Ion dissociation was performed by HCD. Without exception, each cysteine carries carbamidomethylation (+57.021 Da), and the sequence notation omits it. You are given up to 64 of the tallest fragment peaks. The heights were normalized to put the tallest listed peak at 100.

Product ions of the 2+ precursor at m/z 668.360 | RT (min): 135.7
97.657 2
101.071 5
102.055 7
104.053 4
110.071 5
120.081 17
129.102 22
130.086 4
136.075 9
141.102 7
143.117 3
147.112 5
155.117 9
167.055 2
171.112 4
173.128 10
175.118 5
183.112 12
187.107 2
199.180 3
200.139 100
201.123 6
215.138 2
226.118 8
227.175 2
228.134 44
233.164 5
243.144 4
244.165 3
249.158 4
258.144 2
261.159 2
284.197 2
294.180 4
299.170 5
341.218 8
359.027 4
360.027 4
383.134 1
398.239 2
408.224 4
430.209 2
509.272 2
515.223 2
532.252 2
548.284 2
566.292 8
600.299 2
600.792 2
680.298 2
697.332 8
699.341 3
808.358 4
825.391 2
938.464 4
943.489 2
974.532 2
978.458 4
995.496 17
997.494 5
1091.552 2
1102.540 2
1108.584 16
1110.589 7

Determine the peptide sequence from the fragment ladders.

For precursor m/z 668.360 and charge 2+: neutral mass 1334.705 Da.

y series, reading in from the C-terminus, initial value water plus a proton (19.018):
y2 294.180: +275.162 = a mass that would fit F + K
y3 408.224: +114.044 = N
y4 509.272: +101.048 = T
y5 566.292: +57.020 = G
y6 697.332: +131.040 = M
y7 825.391: +128.059 = Q
y9 995.496: +170.105 = a mass that would fit A + V, or G + L/I
y10 1108.584: +113.088 = L/I
Delta mass, final y ion to intact peptide (MH+): 227.13 = a mass that would fit A + R, or L/I + N, or Q + V

Stepping through the b ions from the N-terminus, beginning from a proton (1.007):
b2 228.134: +227.127 = a mass that would fit A + R, or L/I + N, or Q + V
b3 341.218: +113.084 = L/I
b4 398.239: +57.021 = G

Across the two ladders, b 398.239 to the complement of y 825.391: 113.09 = L/I

Combined: [227.127]LGLQMGTN[275.162]. These steps give only the mass of each gap. Each L may be isoleucine.

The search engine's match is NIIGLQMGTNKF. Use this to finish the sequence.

Gap 227.127 -> NI (227.127)
Gap 275.162 -> KF (275.163)
Whole peptide: calculated 1334.702 Da, measured 1334.705.

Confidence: 99%
Peak annotations:
a2 200.14
b2 228.13
y9 995.50
imm(F) 120.08
y10 1108.58
y6 697.33
b3 341.22
y5 566.29
int. GLQ 299.17
imm(Q) 101.07
y7-NH3 808.36
y2 294.18
int. NK 243.14
y3 408.22
int. IG 171.11
imm(M) 104.05
int. IG-CO 143.12
int. II-CO 199.18
b4 398.24
int. II 227.18
y10-NH3 1091.55
int. IIG 284.20
y4 509.27
y5-H2O 548.28
y7 825.39
int. GLQM 430.21